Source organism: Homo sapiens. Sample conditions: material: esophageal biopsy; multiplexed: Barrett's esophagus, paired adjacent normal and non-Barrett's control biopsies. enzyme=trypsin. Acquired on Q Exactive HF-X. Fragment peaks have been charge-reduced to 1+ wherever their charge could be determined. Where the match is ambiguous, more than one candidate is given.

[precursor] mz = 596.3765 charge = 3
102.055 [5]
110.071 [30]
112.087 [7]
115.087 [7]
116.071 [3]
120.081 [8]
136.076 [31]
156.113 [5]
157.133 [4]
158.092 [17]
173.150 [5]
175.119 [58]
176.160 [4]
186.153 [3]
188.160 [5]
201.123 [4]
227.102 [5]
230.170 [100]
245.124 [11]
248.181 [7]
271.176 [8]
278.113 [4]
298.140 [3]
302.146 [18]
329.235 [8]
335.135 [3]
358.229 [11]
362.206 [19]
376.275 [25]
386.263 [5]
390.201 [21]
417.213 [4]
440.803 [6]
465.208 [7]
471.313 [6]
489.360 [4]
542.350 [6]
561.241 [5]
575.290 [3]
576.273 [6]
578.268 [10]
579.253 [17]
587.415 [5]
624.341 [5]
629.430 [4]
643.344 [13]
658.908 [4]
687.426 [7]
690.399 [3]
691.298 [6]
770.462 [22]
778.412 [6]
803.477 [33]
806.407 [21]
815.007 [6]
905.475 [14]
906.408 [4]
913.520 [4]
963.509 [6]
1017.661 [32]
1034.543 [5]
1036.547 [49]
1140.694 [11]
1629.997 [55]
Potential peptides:
- [+229.1629]-QLALDHFK[+229.1629]K[+229.1629] [near certain]
PTMs: a TMT 6/10/11-plex tag on the N-terminus, a TMT 6/10/11-plex tag on K8 and a TMT 6/10/11-plex tag on K9
Error: +0.2 ppm
Bond coverage: 6 of 8
Source protein: Atlastin-3 (ATL3, Q6DD88)
Protein positions: 392-400
Precursor neutral mass: 1786.108 Da
Fragment matches: 376.28 y1, 440.80 y3^2, 1017.66 y4, 658.91 y7^2, 358.23 b1, 471.31 b2, 542.35 b3, 770.46 b5, 110.07 imm. H, 120.08 imm. F, 230.17 intact tag